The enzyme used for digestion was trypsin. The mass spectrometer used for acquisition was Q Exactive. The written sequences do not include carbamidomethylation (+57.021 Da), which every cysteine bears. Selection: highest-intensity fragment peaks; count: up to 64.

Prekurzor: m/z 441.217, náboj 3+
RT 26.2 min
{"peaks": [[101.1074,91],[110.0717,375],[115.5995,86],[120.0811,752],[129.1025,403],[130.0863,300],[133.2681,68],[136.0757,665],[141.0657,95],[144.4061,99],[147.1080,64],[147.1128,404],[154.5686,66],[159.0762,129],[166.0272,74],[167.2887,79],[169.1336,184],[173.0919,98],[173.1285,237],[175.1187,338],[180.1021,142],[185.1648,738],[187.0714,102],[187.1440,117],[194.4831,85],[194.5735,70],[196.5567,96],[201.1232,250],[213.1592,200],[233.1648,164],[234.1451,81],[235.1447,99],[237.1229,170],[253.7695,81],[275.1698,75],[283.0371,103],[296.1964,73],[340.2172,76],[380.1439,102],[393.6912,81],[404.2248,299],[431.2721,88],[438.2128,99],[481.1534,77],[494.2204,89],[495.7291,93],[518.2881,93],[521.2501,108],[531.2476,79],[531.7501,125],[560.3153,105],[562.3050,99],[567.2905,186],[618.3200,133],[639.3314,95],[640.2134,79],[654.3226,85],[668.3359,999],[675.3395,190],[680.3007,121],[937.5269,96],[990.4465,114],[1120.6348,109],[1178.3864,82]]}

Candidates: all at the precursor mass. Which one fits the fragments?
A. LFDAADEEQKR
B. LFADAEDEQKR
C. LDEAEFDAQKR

B - LFADAEDEQKR.

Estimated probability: 99%
Identified fragments:
y1: 175.1187
y3: 431.2721
y4: 560.3153
y5: 675.3395
y7^2: 438.2128
y8: 990.4465
y8^2: 495.7291
y9^2: 531.2476
y6-H2O^2: 393.6912
a2: 233.1648
Imm-K: 101.1074
Imm-F: 120.0811